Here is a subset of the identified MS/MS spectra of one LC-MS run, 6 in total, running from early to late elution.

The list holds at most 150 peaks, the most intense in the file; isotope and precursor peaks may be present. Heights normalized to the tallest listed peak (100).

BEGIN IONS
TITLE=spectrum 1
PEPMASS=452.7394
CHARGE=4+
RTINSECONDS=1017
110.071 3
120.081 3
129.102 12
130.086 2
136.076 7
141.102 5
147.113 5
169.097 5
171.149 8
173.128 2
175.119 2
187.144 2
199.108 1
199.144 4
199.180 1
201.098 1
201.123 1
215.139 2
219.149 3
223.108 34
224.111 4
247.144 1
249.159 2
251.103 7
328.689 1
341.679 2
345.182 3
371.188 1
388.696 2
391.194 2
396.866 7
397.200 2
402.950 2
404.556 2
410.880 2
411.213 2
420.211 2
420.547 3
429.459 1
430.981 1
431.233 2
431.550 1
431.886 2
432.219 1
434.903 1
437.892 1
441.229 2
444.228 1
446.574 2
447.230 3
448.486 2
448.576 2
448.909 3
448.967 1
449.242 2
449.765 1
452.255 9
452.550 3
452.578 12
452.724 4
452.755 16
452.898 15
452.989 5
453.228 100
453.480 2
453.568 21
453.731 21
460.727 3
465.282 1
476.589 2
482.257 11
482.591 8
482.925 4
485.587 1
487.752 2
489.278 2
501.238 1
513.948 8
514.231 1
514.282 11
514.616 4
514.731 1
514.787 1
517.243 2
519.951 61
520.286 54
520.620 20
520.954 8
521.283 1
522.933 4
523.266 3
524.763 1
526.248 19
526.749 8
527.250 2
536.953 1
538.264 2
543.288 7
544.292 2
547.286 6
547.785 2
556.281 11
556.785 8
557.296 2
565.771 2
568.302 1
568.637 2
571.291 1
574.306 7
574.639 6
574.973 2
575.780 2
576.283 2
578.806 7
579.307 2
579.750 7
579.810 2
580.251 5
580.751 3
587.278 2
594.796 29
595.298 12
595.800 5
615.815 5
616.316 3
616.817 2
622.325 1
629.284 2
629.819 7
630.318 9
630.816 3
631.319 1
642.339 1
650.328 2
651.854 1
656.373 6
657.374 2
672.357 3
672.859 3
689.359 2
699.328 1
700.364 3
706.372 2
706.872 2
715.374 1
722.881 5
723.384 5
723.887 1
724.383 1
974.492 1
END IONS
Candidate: SYLTIHHRTHTWQK (very high)
Peak identities: imm H at 110.071; y1-H2O at 129.102; y1-NH3 at 130.086; imm Y at 136.076; y1 at 147.113; a2 at 223.108; a2 M+1 at 224.111; b2 at 251.103; y9^3+ at 410.880; y9^3+ M+1 at 411.213; y13^4+ at 430.981; y13^4+ M+1 at 431.233; y3-NH3 at 444.228; precursor-NH3^4+ at 448.486; y10^3+ at 448.576; y10^3+ M+1 at 448.909; y10^3+ M+2 at 449.242; internal LTIH at 465.282; y11^3+ at 482.257; y11^3+ M+1 at 482.591; y11^3+ M+2 at 482.925; y12^3+ at 519.951; y12^3+ M+1 at 520.286; y12^3+ M+2 at 520.620; y12^3+ M+3 at 520.954; y8^2+ at 547.286; y8^2+ M+1 at 547.785; y13^3+ at 574.306; y13^3+ M+1 at 574.639; y13^3+ M+2 at 574.973; y9^2+ at 615.815; y9^2+ M+1 at 616.316; y9^2+ M+2 at 616.817; y10^2+ at 672.357; y10^2+ M+1 at 672.859; b6 at 715.374; y11^2+ at 722.881; y11^2+ M+1 at 723.384; y11^2+ M+2 at 723.887; y11^2+ M+3 at 724.383

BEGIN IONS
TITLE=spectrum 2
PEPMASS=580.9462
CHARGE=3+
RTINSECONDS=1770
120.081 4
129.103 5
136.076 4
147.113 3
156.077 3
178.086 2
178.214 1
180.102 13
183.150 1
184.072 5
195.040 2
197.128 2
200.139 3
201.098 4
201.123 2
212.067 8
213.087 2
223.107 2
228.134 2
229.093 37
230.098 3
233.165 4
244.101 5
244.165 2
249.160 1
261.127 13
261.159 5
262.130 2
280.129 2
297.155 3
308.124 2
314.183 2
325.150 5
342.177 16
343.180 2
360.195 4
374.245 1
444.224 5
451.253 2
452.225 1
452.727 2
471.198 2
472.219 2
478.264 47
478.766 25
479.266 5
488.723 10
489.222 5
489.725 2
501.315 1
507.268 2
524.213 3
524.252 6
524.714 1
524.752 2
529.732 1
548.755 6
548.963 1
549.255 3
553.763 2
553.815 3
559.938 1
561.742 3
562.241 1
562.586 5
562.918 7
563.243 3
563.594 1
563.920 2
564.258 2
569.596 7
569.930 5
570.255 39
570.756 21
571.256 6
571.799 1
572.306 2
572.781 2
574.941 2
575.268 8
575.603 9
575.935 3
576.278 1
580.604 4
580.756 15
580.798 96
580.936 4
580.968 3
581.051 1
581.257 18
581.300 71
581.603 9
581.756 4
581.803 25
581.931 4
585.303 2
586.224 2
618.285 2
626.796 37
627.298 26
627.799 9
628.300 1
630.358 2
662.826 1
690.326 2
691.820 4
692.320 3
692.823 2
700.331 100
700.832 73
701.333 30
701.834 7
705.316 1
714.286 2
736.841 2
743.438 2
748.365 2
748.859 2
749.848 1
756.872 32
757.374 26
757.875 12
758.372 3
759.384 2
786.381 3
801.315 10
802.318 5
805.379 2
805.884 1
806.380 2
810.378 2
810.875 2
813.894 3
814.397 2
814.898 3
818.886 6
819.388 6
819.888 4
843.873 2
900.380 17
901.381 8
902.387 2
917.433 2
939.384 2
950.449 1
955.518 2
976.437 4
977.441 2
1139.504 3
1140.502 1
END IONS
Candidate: NNIFLYGC(cam)NNNNRK (very high)
Peak identities: imm F at 120.081; y1-H2O at 129.103; imm Y at 136.076; y1 at 147.113; internal NI-CO at 200.139; a2 at 201.098; b2-NH3 at 212.067; internal NI at 228.134; b2 at 229.093; b2 M+1 at 230.098; internal IF-CO at 233.165; internal IF at 261.159; a3 at 314.183; b3-NH3 at 325.150; b3 at 342.177; b3 M+1 at 343.180; internal IFL at 374.245; b4-NH3 at 472.219; y8^2+ at 488.723; y8^2+ M+1 at 489.222; y8^2+ M+2 at 489.725; y9-NH3^2+ at 561.742; y9-NH3^2+ M+1 at 562.241; y9^2+ at 570.255; y9^2+ M+1 at 570.756; y9^2+ M+2 at 571.256; precursor-H2O^3+ at 574.941; precursor-NH3^3+ at 575.268; precursor-NH3^3+ M+1 at 575.603; precursor-NH3^3+ M+2 at 575.935; b5-NH3 at 585.303; y10-NH3^2+ at 618.285; y10^2+ at 626.796; y10^2+ M+1 at 627.298; y10^2+ M+2 at 627.799; y10^2+ M+3 at 628.300; y11-NH3^2+ at 691.820; y11-NH3^2+ M+1 at 692.320; y11-NH3^2+ M+2 at 692.823; y11^2+ at 700.331; y11^2+ M+1 at 700.832; y11^2+ M+2 at 701.333; y11^2+ M+3 at 701.834; b6-NH3 at 748.365; y12^2+ at 756.872; y12^2+ M+1 at 757.374; y12^2+ M+2 at 757.875; y12^2+ M+3 at 758.372; y13^2+ at 813.894; y13^2+ M+1 at 814.397; y13^2+ M+2 at 814.898; y8 at 976.437; y8 M+1 at 977.441; y9 at 1139.504; y9 M+1 at 1140.502

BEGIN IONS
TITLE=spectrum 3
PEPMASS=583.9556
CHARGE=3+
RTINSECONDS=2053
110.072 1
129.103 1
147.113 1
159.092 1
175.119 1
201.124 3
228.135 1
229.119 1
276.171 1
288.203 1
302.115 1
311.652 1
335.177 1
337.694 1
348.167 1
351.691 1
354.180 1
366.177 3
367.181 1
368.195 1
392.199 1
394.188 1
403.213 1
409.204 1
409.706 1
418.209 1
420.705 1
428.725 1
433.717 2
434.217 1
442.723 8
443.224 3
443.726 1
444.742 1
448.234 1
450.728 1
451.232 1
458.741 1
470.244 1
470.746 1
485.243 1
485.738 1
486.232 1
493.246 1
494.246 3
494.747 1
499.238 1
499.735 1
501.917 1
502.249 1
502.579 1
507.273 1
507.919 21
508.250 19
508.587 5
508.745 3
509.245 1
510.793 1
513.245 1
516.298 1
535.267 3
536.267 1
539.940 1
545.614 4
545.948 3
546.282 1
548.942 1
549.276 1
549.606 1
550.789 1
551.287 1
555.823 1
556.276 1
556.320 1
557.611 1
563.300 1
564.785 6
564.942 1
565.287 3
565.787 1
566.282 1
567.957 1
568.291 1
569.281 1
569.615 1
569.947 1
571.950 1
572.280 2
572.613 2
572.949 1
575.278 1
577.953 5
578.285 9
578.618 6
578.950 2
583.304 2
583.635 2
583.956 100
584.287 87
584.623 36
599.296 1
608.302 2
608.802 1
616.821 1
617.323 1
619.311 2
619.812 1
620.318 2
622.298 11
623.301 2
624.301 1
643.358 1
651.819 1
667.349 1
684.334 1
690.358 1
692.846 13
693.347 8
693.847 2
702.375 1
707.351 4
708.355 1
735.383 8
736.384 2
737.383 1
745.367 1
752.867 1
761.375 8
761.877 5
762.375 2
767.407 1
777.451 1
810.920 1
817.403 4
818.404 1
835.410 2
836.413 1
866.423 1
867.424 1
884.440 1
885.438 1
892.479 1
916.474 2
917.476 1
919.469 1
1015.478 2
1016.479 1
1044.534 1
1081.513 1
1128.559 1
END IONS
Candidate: DLHFRNTMLSSC(cam)IR (very high)
Peak identities: imm H at 110.072; y1 at 175.119; a2 at 201.124; b2 at 229.119; y2 at 288.203; y5^2+ at 311.652; b5^2+ at 335.177; b3-H2O at 348.167; b3 at 366.177; b3 M+1 at 367.181; y6^2+ at 368.195; b6^2+ at 392.199; y7^2+ at 433.717; y7^2+ M+1 at 434.217; b7^2+ at 442.723; b7^2+ M+1 at 443.224; b7^2+ M+2 at 443.726; y3 at 448.234; b8-H2O^2+ at 499.238; b8-H2O^2+ M+1 at 499.735; y12^3+ at 507.919; y12^3+ M+1 at 508.250; y12^3+ M+2 at 508.587; b4 at 513.245; y4 at 535.267; y4 M+1 at 536.267; y13^3+ at 545.614; y13^3+ M+1 at 545.948; y13^3+ M+2 at 546.282; b9-NH3^2+ at 556.276; b9^2+ at 564.785; b9^2+ M+1 at 565.287; b9^2+ M+2 at 565.787; precursor-H2O^3+ at 577.953; precursor-NH3^3+ at 578.285; precursor-NH3^3+ M+1 at 578.618; precursor-NH3^3+ M+2 at 578.950; precursor^3+ at 583.956; precursor^3+ M+1 at 584.287; precursor^3+ M+2 at 584.623; b10-H2O^2+ at 599.296; b10^2+ at 608.302; b10^2+ M+1 at 608.802; y10^2+ at 619.311; y10^2+ M+1 at 619.812; y10^2+ M+2 at 620.318; y5 at 622.298; y5 M+1 at 623.301; y5 M+2 at 624.301; b11^2+ at 651.819; y11-NH3^2+ at 684.334; y11^2+ at 692.846; y11^2+ M+1 at 693.347; y11^2+ M+2 at 693.847; y6 at 735.383; y6 M+1 at 736.384; y6 M+2 at 737.383; y12-NH3^2+ at 752.867; y12^2+ at 761.375; y12^2+ M+1 at 761.877; y12^2+ M+2 at 762.375; y7 at 866.423; y7 M+1 at 867.424; b7 at 884.440; b7 M+1 at 885.438; b8 at 1015.478; b8 M+1 at 1016.479; y9 at 1081.513; b9 at 1128.559

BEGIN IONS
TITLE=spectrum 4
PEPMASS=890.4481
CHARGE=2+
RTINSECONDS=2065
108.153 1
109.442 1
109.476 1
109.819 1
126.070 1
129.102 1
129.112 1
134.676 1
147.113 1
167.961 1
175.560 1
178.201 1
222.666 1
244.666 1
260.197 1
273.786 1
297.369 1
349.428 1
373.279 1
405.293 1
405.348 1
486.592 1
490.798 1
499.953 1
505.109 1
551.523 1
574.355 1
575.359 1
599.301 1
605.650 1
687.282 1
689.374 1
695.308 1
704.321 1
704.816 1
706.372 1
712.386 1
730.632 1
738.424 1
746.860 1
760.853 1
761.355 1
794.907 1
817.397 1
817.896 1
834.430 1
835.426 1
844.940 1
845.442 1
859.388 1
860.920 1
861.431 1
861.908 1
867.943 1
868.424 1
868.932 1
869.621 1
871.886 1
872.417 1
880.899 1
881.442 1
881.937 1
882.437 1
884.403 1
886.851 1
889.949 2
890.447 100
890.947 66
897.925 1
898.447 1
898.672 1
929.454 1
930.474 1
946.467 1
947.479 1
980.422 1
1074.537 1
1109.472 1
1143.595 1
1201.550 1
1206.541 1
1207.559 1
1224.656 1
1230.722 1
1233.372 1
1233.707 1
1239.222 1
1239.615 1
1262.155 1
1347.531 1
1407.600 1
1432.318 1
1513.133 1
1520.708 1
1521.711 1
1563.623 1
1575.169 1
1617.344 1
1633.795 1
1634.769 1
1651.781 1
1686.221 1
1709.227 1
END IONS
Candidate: RLC(cam)YIQPC(cam)DSNILK (very high)
Peak identities: y1-H2O at 129.102; a1 at 129.112; y1 at 147.113; y2 at 260.197; y3 at 373.279; y5 at 574.355; y5 M+1 at 575.359; internal PC(cam)DSNI at 687.282; b11-H2O^2+ at 695.308; b5 at 706.372; b12^2+ at 760.853; b12^2+ M+1 at 761.355; b13^2+ at 817.397; b13^2+ M+1 at 817.896; b6 at 834.430; b6 M+1 at 835.426; precursor-H2O^2+ at 881.442; precursor-NH3^2+ at 881.937; precursor-NH3^2+ M+1 at 882.437; precursor^2+ at 890.447; precursor^2+ M+1 at 890.947; y8 at 946.467; y8 M+1 at 947.479; y9 at 1074.537; b9 at 1206.541; b12 at 1520.708; b12 M+1 at 1521.711; b13 at 1633.795

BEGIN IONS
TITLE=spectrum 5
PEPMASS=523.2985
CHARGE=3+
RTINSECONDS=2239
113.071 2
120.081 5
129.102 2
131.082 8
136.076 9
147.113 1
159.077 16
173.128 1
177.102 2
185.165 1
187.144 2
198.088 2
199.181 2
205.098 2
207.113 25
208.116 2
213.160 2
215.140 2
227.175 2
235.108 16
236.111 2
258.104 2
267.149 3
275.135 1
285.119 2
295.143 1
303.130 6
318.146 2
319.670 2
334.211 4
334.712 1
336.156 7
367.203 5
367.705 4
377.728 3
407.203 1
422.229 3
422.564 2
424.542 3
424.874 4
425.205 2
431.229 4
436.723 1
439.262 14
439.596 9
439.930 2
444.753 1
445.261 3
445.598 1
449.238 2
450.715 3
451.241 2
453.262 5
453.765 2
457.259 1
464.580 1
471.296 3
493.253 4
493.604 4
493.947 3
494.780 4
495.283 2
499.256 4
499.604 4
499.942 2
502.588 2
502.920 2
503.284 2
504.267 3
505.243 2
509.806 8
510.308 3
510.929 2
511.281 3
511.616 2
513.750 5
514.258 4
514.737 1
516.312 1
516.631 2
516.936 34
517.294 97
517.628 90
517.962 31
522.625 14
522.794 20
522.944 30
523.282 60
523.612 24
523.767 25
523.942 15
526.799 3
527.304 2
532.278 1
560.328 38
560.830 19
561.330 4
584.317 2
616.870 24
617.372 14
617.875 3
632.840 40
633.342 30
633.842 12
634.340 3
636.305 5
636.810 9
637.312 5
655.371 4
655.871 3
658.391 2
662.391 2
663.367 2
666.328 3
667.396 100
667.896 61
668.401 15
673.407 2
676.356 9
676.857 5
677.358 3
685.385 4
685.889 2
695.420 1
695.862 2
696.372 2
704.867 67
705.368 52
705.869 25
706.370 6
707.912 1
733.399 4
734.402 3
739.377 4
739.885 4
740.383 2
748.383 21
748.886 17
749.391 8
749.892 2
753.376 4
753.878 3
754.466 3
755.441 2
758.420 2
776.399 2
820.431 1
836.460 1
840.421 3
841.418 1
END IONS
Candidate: AYTITISRSSISLR (high)
Peak identities: imm Y at 136.076; internal TI-CO at 187.144; a2 at 207.113; a2 M+1 at 208.116; internal TI at 215.140; b2 at 235.108; b2 M+1 at 236.111; b3-H2O at 318.146; b3 at 336.156; b4-H2O at 431.229; b8-H2O^2+ at 444.753; b4 at 449.238; y8^2+ at 453.262; y8^2+ M+1 at 453.765; y4-NH3 at 471.296; y9^2+ at 509.806; y9^2+ M+1 at 510.308; precursor-H2O^3+ at 517.294; precursor-H2O^3+ M+1 at 517.628; precursor-H2O^3+ M+2 at 517.962; b5-H2O at 532.278; y10^2+ at 560.328; y10^2+ M+1 at 560.830; y10^2+ M+2 at 561.330; y11^2+ at 616.870; y11^2+ M+1 at 617.372; y11^2+ M+2 at 617.875; y12-H2O^2+ at 658.391; y6 at 662.391; b6 at 663.367; y12^2+ at 667.396; y12^2+ M+1 at 667.896; y12^2+ M+2 at 668.401

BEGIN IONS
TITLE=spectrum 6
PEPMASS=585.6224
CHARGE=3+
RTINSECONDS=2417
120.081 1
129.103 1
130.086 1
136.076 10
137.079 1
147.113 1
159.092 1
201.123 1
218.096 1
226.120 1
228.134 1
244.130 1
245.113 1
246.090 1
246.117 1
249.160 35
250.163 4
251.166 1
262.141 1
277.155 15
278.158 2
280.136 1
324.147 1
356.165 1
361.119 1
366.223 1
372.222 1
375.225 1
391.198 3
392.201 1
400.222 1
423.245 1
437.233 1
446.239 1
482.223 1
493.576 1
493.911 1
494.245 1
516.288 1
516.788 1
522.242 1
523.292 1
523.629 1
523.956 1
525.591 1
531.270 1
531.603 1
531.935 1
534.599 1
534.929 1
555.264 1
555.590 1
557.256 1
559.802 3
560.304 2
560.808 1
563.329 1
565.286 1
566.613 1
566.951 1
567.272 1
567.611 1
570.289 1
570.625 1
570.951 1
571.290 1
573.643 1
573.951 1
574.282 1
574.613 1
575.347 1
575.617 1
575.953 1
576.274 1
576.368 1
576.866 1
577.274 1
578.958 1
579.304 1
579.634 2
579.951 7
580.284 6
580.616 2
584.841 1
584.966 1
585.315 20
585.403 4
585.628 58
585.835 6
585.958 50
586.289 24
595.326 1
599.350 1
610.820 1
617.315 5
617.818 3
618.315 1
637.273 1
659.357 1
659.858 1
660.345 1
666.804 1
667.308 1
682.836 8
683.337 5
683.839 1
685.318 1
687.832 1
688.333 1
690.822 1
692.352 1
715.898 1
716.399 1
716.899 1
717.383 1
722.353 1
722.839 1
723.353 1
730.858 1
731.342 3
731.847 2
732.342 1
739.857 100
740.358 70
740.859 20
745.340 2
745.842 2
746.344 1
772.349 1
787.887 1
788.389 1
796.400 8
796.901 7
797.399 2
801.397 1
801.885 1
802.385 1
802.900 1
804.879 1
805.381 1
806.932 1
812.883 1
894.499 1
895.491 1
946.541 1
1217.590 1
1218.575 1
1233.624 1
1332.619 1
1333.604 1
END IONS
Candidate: YINMDSWNRSLLDK (high)
Peak identities: y1-H2O at 129.103; y1-NH3 at 130.086; imm Y at 136.076; imm Y M+1 at 137.079; y1 at 147.113; imm W at 159.092; internal SL at 201.123; internal NM-CO at 218.096; internal IN at 228.134; y2-H2O at 244.130; y2-NH3 at 245.113; internal NM at 246.090; a2 at 249.160; a2 M+1 at 250.163; a2 M+2 at 251.166; y2 at 262.141; b2 at 277.155; b2 M+1 at 278.158; internal NMD at 361.119; y6^2+ at 366.223; y3 at 375.225; b3 at 391.198; b3 M+1 at 392.201; y7^2+ at 423.245; y12^3+ at 493.576; y12^3+ M+1 at 493.911; a4 at 494.245; y8^2+ at 516.288; y8^2+ M+1 at 516.788; b4 at 522.242; y13^3+ at 531.270; y13^3+ M+1 at 531.603; y13^3+ M+2 at 531.935; y9^2+ at 559.802; y9^2+ M+1 at 560.304; y9^2+ M+2 at 560.808; precursor-NH3^3+ at 579.951; precursor-NH3^3+ M+1 at 580.284; precursor-NH3^3+ M+2 at 580.616; y10^2+ at 617.315; y10^2+ M+1 at 617.818; y10^2+ M+2 at 618.315; y11^2+ at 682.836; y11^2+ M+1 at 683.337; y11^2+ M+2 at 683.839; b11^2+ at 690.822; y12-H2O^2+ at 730.858; y12-NH3^2+ at 731.342; y12-NH3^2+ M+1 at 731.847; y12-NH3^2+ M+2 at 732.342; y12^2+ at 739.857; y12^2+ M+1 at 740.358; y12^2+ M+2 at 740.859; y13-NH3^2+ at 787.887; y13-NH3^2+ M+1 at 788.389; y13^2+ at 796.400; y13^2+ M+1 at 796.901; y13^2+ M+2 at 797.399; b13^2+ at 804.879; b13^2+ M+1 at 805.381; y10 at 1233.624

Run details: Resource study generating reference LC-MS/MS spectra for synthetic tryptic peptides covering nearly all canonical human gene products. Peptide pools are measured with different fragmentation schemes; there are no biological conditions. The sample: run type: standard. Dissociation method: HCD. Origin: chemical peptide synthesis.